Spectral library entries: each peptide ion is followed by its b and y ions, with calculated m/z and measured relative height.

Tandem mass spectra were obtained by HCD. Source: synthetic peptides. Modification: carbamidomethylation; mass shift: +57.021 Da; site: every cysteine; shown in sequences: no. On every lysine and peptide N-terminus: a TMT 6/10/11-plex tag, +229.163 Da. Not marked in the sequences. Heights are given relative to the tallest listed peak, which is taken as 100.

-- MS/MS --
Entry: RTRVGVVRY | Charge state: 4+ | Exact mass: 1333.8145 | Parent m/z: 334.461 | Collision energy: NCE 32
MZ          Relative %  Ion
182.081     8           y1
193.639     6           b1++
215.145     11          b3+++
244.163     2           b2++
267.175     9           b5+++
300.198     10          b6+++
317.191     2           y8+++
322.214     2           b3++
333.220     11          b7+++
338.182     41          y2
385.254     4           b8+++
400.259     11          b5++
424.759     4           y7++
437.251     100         y3
449.793     20          b6++
475.283     11          y8++
487.319     5           b2
499.327     12          b7++
536.319     16          y4
593.341     36          y5
692.409     9           y6

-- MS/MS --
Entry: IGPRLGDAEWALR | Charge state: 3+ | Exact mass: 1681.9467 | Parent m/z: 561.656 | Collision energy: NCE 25
MZ          Relative %  Ion
175.119     36          y1
288.203     3           y2
327.218     18          b4++
343.254     5           b1
359.240     3           y3
400.276     5           b2
412.271     2           b6++
469.785     100         b7++
505.303     2           b8++
545.319     23          y4
569.825     29          b9++
642.346     2           y11++
662.864     13          b10++
670.857     9           y12++
674.362     6           y5
698.383     38          b11++
745.399     49          y6
754.925     33          b12++
860.426     3           y7
917.448     6           y8
1030.532    7           y9

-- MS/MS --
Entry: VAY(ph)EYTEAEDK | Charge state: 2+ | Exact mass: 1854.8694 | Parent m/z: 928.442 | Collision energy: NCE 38
MZ          Relative %  Ion
329.239     72          b1
376.276     100         y1
400.276     40          b2
491.303     26          y2
620.345     13          y3
643.305     17          b3
691.382     23          y4
772.348     20          b4
820.425     9           y5
921.473     12          y6
935.411     9           b5
1036.459    3           b6
1084.536    9           y7
1165.502    9           b7
1213.579    6           y8
1236.539    5           b8
1365.581    4           b9
1456.608    2           y9
1480.608    7           b10
1527.645    6           y10

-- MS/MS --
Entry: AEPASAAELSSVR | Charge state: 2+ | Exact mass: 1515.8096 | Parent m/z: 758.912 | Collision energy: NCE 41
MZ          Relative %  Ion
175.119     78          y1
274.187     13          y2
301.207     93          b1
361.219     11          y3
430.250     100         b2
448.251     13          y4
561.336     48          y5
598.340     21          b4
685.372     32          b5
690.378     7           y6
756.409     41          b6
761.415     11          y7
827.446     33          b7
832.452     10          y8
919.484     14          y9
956.489     43          b8
990.521     11          y10
1069.573    19          b9
1087.574    92          y11
1156.605    3           b10
1216.617    11          y12
1243.637    1           b11

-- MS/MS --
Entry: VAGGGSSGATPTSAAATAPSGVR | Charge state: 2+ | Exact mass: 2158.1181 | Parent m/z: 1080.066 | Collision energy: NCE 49
MZ          Relative %  Ion
175.119     58          y1
274.187     4           y2
329.239     100         b1
331.209     11          y3
400.276     44          b2
418.241     3           y4
457.297     24          b3
514.319     22          b4
515.294     27          y5
571.340     21          b5
586.331     18          y6
658.372     21          b6
687.378     6           y7
745.404     23          b7
758.416     4           y8
802.426     42          b8
829.453     5           y9
873.463     36          b9
900.490     5           y10
974.510     19          b10
987.522     5           y11
1088.569    2           y12
1185.622    7           y13
1414.729    2           y16